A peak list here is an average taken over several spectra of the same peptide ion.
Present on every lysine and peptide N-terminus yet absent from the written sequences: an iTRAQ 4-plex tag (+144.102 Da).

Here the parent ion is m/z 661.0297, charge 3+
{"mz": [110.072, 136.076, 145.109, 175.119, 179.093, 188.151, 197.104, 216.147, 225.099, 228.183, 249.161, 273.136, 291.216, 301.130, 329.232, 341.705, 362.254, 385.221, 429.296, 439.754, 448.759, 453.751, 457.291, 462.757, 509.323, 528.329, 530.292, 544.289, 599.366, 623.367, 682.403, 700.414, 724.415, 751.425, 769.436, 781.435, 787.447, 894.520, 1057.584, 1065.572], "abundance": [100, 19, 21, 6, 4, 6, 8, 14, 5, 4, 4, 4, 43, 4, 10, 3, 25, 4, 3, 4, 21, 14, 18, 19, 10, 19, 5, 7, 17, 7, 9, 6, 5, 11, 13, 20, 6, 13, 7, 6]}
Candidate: AIQAATSHYLGTNFAK
Assignment confidence: 0.99
PTMs: only the fixed ones; Cleavages seen: 15 of 15; Protein: Proline--tRNA ligase (proRS, Q8I5R7); Position in protein: 473-488
Fragment annotation:
* 110.072 = Imm-H
* 136.076 = Imm-Y
* 145.109 = whole tag
* 188.151 = a1
* 197.104 = internal SH-CO
* 216.147 = b1
* 225.099 = internal SH
* 273.136 = internal HY-CO
* 291.216 = y1
* 301.130 = internal HY
* 329.232 = b2
* 362.254 = y2
* 429.296 = a3
* 453.751 = b8-H2O^2+
* 457.291 = b3
* 462.757 = b8^2+
* 509.323 = y3
* 528.329 = b4
* 544.289 = b9^2+
* 599.366 = b5
* 623.367 = y4
* 682.403 = b6-H2O
* 700.414 = b6
* 724.415 = y5
* 769.436 = b7-H2O
* 781.435 = y6
* 787.447 = b7
* 894.520 = y7
* 1057.584 = y8

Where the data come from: Material from Plasmodium falciparum was analysed. Fragmentation type: HCD.